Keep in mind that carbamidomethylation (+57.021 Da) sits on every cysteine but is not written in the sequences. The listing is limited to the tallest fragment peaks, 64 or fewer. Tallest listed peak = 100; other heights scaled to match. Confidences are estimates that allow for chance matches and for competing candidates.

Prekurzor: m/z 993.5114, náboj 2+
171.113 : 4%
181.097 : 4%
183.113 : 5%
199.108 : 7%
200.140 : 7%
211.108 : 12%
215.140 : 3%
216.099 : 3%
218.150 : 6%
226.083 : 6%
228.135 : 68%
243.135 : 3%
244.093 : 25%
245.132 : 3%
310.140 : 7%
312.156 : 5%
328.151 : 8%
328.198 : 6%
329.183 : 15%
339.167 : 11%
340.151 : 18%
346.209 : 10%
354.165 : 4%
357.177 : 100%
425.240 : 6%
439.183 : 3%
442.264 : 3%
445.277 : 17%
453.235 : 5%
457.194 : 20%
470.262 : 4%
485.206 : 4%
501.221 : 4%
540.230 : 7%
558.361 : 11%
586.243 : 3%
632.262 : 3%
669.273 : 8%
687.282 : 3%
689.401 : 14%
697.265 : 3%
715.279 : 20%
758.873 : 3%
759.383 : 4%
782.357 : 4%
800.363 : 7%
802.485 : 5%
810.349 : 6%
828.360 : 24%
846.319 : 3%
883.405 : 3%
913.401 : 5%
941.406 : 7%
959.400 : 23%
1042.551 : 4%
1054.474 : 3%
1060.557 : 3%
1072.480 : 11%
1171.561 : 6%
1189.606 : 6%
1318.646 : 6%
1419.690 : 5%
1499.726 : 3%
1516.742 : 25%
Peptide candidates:
  INELPTEET[Formyl]EIMIVQAK: 85%
Mass error: +2.8 ppm; Protein: Bromodomain-containing protein 4 (BRD4, O60885); Location: 161-177; Species: Homo sapiens
Annotation: 171.11: int. PT-CO | 181.10: int. PT-H2O | 199.11: int. PT | 200.14: a2 | 211.11: b2-NH3 | 215.14: int. EL-CO | 216.10: int. NE-CO | 218.15: y2 | 226.08: int. NE-H2O | 228.14: b2 | 243.14: int. EL | 244.09: int. NE | 245.13: int. IM | 310.14: int. PTE-H2O | 328.15: int. PTE | 328.20: y3-H2O | 329.18: a3 | 339.17: b3-H2O | 340.15: b3-NH3 | 346.21: y3 | 357.18: b3 | 442.26: a4 | 445.28: y4 | 453.24: b4-NH3 | 457.19: int. PTEE | 470.26: b4 | 501.22: int. ET[Formyl]EI | 558.36: y5 | 689.40: y6 | 715.28: int. PTEET[Formyl]E | 758.87: y13++ | 802.49: y7 | 1042.55: y9-H2O | 1060.56: y9 | 1189.61: y10 | 1318.65: y11 | 1419.69: y12 | 1499.73: y13-NH3 | 1516.74: y13

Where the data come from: The sample comes from Homo sapiens. Myc-BRD4 immunoprecipitated from transfected HEK293T, SDS-PAGE band excised, in-gel trypsin digestion; nanoLC C18 (50 cm) 180 min gradient on Orbitrap Fusion Lumos, DDA with alternating HCD/ETD. Sample conditions: strain: HEK293T; material: Myc-BRD4 immunoprecipitate gel band; genotype: overexpression of Myc-BRD4. The proteins underwent trypsin digestion. Instrument: Orbitrap Fusion Lumos, HCD.